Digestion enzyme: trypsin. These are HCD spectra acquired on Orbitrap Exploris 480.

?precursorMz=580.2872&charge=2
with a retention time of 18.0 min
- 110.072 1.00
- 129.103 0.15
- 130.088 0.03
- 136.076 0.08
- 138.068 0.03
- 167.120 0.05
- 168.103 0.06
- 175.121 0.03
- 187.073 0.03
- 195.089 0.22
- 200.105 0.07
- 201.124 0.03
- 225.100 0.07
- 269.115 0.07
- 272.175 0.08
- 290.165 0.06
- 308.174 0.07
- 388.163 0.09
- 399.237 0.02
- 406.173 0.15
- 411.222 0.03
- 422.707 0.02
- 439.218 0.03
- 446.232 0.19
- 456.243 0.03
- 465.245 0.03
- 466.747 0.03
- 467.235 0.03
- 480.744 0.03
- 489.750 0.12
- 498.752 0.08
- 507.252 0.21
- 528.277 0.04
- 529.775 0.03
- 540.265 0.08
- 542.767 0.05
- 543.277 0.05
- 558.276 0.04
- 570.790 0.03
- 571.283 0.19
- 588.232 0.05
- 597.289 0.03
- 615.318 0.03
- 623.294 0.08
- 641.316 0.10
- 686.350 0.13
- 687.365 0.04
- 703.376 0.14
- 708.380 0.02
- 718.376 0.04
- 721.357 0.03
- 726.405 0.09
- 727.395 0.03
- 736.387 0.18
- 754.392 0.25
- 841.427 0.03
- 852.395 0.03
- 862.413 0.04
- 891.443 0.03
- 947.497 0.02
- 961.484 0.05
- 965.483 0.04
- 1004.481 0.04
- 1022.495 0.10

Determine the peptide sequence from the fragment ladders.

The 2+ precursor at m/z 580.2872 corresponds to a neutral mass of 1158.560 Da.

Reading from the C-terminal end, the y series starts at water plus a proton (19.018):
y2 269.115: +250.097 = a gap that may be C + F, or S + Y (this step gives no order)
y3 406.173: +137.058 = H
y ion 721.357: +315.184 = residues left unassigned
y ion 852.395: +131.038 = M
y ion 965.483: +113.088 = L/I
y ion 1022.495: +57.012 = G
MH+ - last y ion: 137.07 = H

b ladder as read from the N-terminus, with a proton (1.007) as the base:
b2 195.089: +194.082 = a gap that may be G + H (this step gives no order)
b3 308.174: +113.085 = L/I
b4 439.218: +131.044 = M
b5 540.265: +101.047 = T
b6 641.316: +101.051 = T
b7 754.392: +113.076 = L/I
b8 891.443: +137.051 = H
Spacing between the final b ion and MH+ minus water: 250.11 = a gap that may be S + Y (this step gives no order)

Result: HGLMTTLH{250.097}, incomplete where a mass is shown. Each L may be isoleucine.

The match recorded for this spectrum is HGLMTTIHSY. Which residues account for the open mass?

250.097: SY, 250.095 by calculation
Its calculated mass is 1158.549 Da, and the precursor gives 1158.560.

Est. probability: 0.99
Annotated peaks: 269.115 = y2, 406.173 = y3, 721.357 = y6, 852.395 = y7, 965.483 = y8, 1022.495 = y9, 195.089 = b2, 308.174 = b3, 439.218 = b4, 540.265 = b5, 641.316 = b6, 754.392 = b7, 891.443 = b8, 446.232 = b8++, 489.750 = b9++, 388.163 = y3-H2O, 1004.481 = y9-H2O, 290.165 = b3-H2O, 623.294 = b6-H2O, 736.387 = b7-H2O, 480.744 = b9-H2O++, 411.222 = a4, 726.405 = a7, 571.283 = precursor-H2O++, 225.100 = internal HS, 110.072 = imm(H), 136.076 = imm(Y)